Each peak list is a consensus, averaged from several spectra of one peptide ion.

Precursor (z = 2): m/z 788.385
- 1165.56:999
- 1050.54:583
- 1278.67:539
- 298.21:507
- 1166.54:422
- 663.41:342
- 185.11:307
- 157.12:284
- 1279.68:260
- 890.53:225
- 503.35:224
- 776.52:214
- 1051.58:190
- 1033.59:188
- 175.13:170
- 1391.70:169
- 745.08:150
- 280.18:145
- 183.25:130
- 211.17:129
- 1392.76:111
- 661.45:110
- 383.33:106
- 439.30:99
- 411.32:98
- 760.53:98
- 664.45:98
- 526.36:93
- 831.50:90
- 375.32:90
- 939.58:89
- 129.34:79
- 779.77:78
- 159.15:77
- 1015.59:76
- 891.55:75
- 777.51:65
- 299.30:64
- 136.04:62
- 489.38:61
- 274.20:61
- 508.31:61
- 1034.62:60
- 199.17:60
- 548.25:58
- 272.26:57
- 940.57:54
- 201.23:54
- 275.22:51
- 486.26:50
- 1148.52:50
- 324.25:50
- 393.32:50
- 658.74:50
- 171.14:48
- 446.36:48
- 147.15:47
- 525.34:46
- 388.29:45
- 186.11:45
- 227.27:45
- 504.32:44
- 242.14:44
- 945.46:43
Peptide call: SPLLDC(cam)NLC(cam)GATVR
How sure: 99%
Modified residues: carbamidomethylation on C6 and carbamidomethylation on C9
Chemical formula: C64H110N20O22S2
Monoisotopic mass: 1574.7545 Da
Share of listed intensity explained: 78%
Labelled peaks: 157.12 -> a2+ or y1-H2O+, 175.13 -> y1+, 185.11 -> b2+, 274.20 -> y2+, 280.18 -> b3-H2O+, 298.21 -> b3+, 375.32 -> y3+, 383.33 -> a4+, 393.32 -> b4-H2O+, 411.32 -> b4+, 446.36 -> y4+, 486.26 -> y5-NH3+, 503.35 -> y5+, 504.32 -> y5+ isotope, 508.31 -> b5-H2O+, 526.36 -> b5+, 663.41 -> y6+, 664.45 -> y6+ isotope, 745.08 -> y13++, 776.52 -> y7+, 777.51 -> y7+ isotope, 890.53 -> y8+, 891.55 -> y8+ isotope, 1033.59 -> y9-NH3+, 1034.62 -> y9-NH3+ isotope, 1050.54 -> y9+, 1051.58 -> y9+ isotope, 1148.52 -> y10-NH3+, 1165.56 -> y10+, 1166.54 -> y10+ isotope, 1278.67 -> y11+, 1279.68 -> y11+ isotope, 1391.70 -> y12+, 1392.76 -> y12+ isotope

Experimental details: The sample derives from Zea mays. The method of fragmentation was HCD. MS2 resolution: low (0.5 m/z tolerance).